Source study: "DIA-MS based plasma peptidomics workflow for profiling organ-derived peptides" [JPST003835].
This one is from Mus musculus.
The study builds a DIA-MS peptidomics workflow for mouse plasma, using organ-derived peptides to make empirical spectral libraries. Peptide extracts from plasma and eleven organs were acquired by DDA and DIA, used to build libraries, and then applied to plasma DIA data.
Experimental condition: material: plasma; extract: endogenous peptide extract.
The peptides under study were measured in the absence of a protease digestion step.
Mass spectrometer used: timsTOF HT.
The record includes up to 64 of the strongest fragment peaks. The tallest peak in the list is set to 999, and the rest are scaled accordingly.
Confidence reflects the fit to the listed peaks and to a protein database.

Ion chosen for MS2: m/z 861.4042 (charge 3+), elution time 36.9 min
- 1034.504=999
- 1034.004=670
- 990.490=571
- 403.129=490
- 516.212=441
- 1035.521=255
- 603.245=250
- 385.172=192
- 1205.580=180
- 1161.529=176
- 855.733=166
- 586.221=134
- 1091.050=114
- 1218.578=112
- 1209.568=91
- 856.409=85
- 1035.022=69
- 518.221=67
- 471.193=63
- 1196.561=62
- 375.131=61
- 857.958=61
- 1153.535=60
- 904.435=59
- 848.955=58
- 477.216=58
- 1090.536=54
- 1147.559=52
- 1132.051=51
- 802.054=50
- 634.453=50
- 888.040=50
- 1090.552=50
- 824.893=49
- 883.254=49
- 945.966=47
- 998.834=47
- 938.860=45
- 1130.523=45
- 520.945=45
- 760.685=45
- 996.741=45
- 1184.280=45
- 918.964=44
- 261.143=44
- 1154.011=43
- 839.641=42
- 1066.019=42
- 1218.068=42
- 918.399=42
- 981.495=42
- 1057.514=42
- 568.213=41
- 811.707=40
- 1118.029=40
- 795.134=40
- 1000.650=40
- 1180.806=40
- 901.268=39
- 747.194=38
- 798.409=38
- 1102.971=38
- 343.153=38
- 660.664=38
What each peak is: 261.143 y(2) +LE; 477.216 y(4) +ES; 990.490 y(17)^2; 1034.004 y(18)^2 +S; 1090.552 y(19)^2 +L; 1147.559 y(20)^2 +N; 403.129 b(3) +(+42.01)-MDN; 516.212 b(4) +L; 603.245 b(5) +S; 1118.029 b(19)^2; 1161.529 b(20)^2 +S; 1218.068 b(21)^2 +L; 981.495 y(17)-H2O^2; 1196.561 y(21)-NH3^2; 586.221 b(5)-NH3; 1209.568 b(21)-NH3^2; 375.131 a(3); 855.733 prec-NH3^3; 1034.504 y(18)^2 13C; 1091.050 y(19)^2 13C; 1218.578 b(21)^2 13C
ID: (+42.01)-MDNLSPEEVQLRAHQVTDESLE (highly likely)
Mods: acetylation on the N-terminus | Elemental formula: C107H172N30O42S | Theoretical neutral mass: 2581.1966 Da | Explained intensity: 65% | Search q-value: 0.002 | Species: Mus musculus | Precursor neutral mass: 2581.191 Da